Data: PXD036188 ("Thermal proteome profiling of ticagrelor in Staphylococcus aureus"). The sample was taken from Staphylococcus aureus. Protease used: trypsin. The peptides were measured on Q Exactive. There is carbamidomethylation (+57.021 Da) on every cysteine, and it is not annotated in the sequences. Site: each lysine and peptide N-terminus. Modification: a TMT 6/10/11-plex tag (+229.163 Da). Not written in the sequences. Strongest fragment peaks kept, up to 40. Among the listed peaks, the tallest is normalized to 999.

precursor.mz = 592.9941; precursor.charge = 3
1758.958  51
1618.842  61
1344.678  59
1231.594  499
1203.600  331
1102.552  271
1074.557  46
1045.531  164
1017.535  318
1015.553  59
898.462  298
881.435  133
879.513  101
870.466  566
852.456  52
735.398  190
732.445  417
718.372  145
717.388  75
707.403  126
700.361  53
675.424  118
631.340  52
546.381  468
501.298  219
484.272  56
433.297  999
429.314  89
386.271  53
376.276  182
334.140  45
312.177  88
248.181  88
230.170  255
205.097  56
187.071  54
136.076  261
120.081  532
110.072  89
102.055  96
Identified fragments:
376.276  y1+ +K
433.297  y2+ +G
546.381  y3+ +L
675.424  y4+ +E
732.445  y5+ +G
879.513  y6+ +F
386.271  b1+ +R
501.298  b2+ +D
735.398  b4+ +FS
898.462  b5+ +Y
1045.531  b6+ +F
1102.552  b7+ +G
1231.594  b8+ +E
1344.678  b9+ +L
484.272  b2-NH3+
631.340  b3-NH3+
717.388  b4-H2O+
718.372  b4-NH3+
881.435  b5-NH3+
707.403  a4+
870.466  a5+
1017.535  a6+
1074.557  a7+
1203.600  a8+
187.071  internal GE
205.097  internal FG
334.140  internal FGE
102.055  E immonium
120.081  F immonium
136.076  Y immonium
230.170  tag ion
Peptide candidates: {"RDFSYFGELGK": "99%"}
PTMs: only the fixed ones
Molecular formula: C77[13C]8H127N17[15N]2O22
Calculated monoisotopic mass: 1775.9612 Da
Mass error: -0.4 ppm
Matched intensity: 92%
Cleavages seen: 9 of 10
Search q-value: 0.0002